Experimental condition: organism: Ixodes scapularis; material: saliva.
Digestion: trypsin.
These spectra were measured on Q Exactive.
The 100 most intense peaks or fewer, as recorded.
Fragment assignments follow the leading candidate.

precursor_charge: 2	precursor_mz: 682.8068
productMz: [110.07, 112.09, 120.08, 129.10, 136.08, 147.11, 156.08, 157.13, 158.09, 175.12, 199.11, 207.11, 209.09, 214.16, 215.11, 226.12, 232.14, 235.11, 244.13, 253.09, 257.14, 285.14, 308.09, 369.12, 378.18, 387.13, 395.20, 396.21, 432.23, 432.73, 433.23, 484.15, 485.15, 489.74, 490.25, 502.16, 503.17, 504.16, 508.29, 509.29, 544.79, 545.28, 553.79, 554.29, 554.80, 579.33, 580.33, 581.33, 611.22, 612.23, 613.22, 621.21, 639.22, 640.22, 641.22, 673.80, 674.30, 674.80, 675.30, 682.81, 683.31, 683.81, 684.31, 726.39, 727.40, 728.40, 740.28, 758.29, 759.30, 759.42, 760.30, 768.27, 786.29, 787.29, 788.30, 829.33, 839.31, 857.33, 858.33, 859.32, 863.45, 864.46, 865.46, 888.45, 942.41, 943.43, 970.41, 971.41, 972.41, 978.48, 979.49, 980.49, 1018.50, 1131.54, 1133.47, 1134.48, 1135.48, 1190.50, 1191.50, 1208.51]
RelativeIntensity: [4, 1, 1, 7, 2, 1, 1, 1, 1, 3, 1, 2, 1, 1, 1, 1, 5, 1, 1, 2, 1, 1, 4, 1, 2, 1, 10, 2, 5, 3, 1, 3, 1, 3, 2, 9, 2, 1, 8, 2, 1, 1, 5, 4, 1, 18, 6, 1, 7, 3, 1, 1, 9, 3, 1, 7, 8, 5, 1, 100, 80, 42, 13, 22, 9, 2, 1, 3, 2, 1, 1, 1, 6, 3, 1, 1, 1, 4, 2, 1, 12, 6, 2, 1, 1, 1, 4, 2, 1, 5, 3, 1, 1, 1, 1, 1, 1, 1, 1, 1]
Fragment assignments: 175.12 [y1]; 232.14 [y2]; 395.20 [y3]; 508.29 [y4]; 579.33 [y5]; 726.39 [y6]; 863.45 [y7]; 432.23 [y7++]; 978.48 [y8]; 489.74 [y8++]; 553.79 [y9++]; 387.13 [b3]; 502.16 [b4]; 639.22 [b5]; 786.29 [b6]; 857.33 [b7]; 970.41 [b8]; 1133.47 [b9]; 1190.50 [b10]; 158.09 [y1-NH3]; 215.11 [y2-NH3]; 378.18 [y3-NH3]; 544.79 [y9-H2O++]; 545.28 [y9-NH3++]; 369.12 [b3-H2O]; 484.15 [b4-H2O]; 621.21 [b5-H2O]; 768.27 [b6-H2O]; 839.31 [b7-H2O]; 611.22 [a5]; 758.29 [a6]; 829.33 [a7]; 942.41 [a8]; 673.80 [precursor-H2O++]; 682.81 [precursor++]; 244.13 [internal DK]; 253.09 [internal DH]; 257.14 [internal HF-CO]; 285.14 [internal HF]; 110.07 [immonium H]; 112.09 [immonium R-NH3]; 120.08 [immonium F]; 136.08 [immonium Y]; 396.21 [y3 isotope]; 432.73 [y7++ isotope]; 433.23 [y7++ 2nd isotope]; 485.15 [b4-H2O isotope]; 490.25 [y8++ isotope]; 503.17 [b4 isotope]; 509.29 [y4 isotope]; 554.29 [y9++ isotope]; 554.80 [y9++ 2nd isotope]; 580.33 [y5 isotope]; 581.33 [y5 2nd isotope]; 612.23 [a5 isotope]; 640.22 [b5 isotope]; 641.22 [b5 2nd isotope]; 674.30 [precursor-H2O++ isotope]; 674.80 [precursor-H2O++ 2nd isotope]; 675.30 [precursor-H2O++ 3rd isotope]; 683.31 [precursor++ isotope]; 683.81 [precursor++ 2nd isotope]; 684.31 [precursor++ 3rd isotope]; 727.40 [y6 isotope]; 728.40 [y6 2nd isotope]; 759.30 [a6 isotope]; 760.30 [a6 2nd isotope]; 787.29 [b6 isotope]; 788.30 [b6 2nd isotope]; 858.33 [b7 isotope]; 864.46 [y7 isotope]; 865.46 [y7 2nd isotope]; 971.41 [b8 isotope]; 972.41 [b8 2nd isotope]; 979.49 [y8 isotope]; 980.49 [y8 2nd isotope]; 1134.48 [b9 isotope]; 1191.50 [b10 isotope]
Leading candidate: C(+39.99)DKDHFAIYGR (0.75)
Precursor neutral mass: 1363.599 Da